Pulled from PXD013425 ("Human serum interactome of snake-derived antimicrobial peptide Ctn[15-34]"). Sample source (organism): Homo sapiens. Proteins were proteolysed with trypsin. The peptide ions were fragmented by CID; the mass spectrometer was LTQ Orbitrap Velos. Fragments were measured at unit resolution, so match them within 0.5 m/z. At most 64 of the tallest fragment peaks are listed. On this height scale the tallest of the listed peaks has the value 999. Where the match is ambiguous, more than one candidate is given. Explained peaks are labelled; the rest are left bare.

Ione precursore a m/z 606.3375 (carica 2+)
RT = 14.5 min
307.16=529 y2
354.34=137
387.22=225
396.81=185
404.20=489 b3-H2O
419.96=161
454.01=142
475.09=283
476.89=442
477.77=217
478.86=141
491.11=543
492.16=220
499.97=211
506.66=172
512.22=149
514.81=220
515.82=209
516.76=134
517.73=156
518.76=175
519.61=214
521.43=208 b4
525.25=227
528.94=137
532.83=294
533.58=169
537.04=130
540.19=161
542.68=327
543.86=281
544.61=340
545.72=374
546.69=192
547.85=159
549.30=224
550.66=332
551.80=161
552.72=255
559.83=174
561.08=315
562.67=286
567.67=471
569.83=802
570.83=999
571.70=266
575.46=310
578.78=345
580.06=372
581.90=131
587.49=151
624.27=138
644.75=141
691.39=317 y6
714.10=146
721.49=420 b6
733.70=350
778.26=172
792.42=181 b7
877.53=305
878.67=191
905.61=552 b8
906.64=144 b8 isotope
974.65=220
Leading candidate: RKHVAEAIC(cam)K (strong, 90%)
Mods: carbamidomethylation on C9; Theoretical neutral mass: 1210.6605 Da; Precursor error: -0.0 ppm; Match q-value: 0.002; Order taken from the database: R1-V4, A5-E6, C9-K10